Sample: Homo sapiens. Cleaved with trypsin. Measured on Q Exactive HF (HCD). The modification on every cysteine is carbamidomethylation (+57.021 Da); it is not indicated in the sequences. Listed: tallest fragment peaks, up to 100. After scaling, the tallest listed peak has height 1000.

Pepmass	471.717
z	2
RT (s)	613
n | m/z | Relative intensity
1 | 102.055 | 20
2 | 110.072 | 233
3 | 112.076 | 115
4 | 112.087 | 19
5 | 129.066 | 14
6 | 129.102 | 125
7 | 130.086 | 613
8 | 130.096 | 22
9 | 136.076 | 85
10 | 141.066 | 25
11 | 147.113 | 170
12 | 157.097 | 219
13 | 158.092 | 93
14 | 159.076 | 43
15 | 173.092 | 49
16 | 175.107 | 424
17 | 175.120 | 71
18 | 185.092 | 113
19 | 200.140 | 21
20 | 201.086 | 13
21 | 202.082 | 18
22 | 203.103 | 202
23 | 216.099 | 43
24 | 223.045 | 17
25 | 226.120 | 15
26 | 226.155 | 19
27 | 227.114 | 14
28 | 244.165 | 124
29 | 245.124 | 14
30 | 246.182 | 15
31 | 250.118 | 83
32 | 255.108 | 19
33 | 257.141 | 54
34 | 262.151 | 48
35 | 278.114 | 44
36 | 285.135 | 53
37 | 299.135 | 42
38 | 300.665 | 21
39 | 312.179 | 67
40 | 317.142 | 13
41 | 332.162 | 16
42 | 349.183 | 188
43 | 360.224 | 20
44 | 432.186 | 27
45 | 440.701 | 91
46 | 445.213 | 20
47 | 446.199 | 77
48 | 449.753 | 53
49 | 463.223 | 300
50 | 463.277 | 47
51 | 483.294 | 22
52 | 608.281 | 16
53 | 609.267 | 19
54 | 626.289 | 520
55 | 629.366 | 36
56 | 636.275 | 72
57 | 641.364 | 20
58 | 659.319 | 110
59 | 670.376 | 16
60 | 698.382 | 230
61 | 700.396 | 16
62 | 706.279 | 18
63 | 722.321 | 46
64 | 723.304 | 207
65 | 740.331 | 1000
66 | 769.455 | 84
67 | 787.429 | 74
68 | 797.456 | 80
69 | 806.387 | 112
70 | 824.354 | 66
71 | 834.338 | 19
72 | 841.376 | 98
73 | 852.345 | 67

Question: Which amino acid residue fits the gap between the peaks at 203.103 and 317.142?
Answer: The match is asparagine (N): gap 114.039, residue mass 114.043.

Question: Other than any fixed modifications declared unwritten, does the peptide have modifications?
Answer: No, there is none to report.

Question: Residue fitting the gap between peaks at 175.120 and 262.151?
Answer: Delta = 87.031; match: serine (S) (residue mass 87.032).

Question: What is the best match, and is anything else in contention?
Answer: TTNYNSSR (99%)

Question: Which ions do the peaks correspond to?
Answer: 740.331 = y6 | 626.289 = y5 | 175.107 = a2 | 463.223 = y4 | 723.304 = y6-NH3 | 203.103 = b2 | 349.183 = y3 | 185.092 = b2-H2O | 841.376 = y7 | 158.092 = y1-NH3 | 136.076 = Imm-Y | 250.118 = internal NY-CO | 446.199 = y4-NH3 | 175.120 = y1 | 824.354 = y7-NH3 | 262.151 = y2 | 722.321 = y6-H2O | 278.114 = internal NY | 216.099 = internal TN | 299.135 = b3-H2O | 445.213 = y4-H2O | 112.087 = Imm-R-NH3 | 609.267 = y5-NH3 | 202.082 = internal NS | 608.281 = y5-H2O | 245.124 = y2-NH3 | 317.142 = b3

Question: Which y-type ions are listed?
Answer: y1, y2, y3, y4, y5, y6 and y7.

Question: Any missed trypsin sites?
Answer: The peptide contains none.

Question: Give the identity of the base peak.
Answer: m/z 740.331 = y6; the last 6 residues (NYNSSR), charge 1+.